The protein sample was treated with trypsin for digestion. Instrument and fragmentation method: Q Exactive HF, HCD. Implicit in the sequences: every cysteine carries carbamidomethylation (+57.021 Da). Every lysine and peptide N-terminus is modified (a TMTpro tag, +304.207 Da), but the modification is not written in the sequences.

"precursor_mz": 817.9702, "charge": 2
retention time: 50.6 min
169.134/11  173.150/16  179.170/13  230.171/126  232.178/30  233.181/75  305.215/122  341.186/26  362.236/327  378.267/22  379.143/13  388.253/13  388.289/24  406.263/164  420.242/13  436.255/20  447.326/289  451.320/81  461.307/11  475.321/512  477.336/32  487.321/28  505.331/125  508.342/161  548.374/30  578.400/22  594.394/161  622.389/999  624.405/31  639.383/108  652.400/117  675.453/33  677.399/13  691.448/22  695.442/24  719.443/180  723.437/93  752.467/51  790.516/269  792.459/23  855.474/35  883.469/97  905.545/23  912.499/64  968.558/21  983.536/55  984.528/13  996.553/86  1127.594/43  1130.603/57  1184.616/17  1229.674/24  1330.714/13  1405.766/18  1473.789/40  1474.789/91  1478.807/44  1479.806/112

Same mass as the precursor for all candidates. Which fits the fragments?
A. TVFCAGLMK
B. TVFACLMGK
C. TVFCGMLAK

Result: B, TVFACLMGK. Matched b and y fragment ions: 11 for A, 16 for B and 8 for C.

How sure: 0.99
Marked peaks: b1 at 406.263, y2 at 508.342, b2 at 505.331, cleaved tag at 305.215, b3 at 652.400, y3 at 639.383, b5 at 883.469, b4 at 723.437, b6 at 996.553, y1 at 451.320, y5 at 912.499, y7 at 1130.603, y6 at 983.536, y4 at 752.467, b7 at 1127.594, a5 at 855.474, a2 at 477.336, a3 at 624.405, b2-18 at 487.321, a4 at 695.442, y8 at 1229.674, a1 at 378.267, a6 at 968.558, b8 at 1184.616, FAC internal at 379.143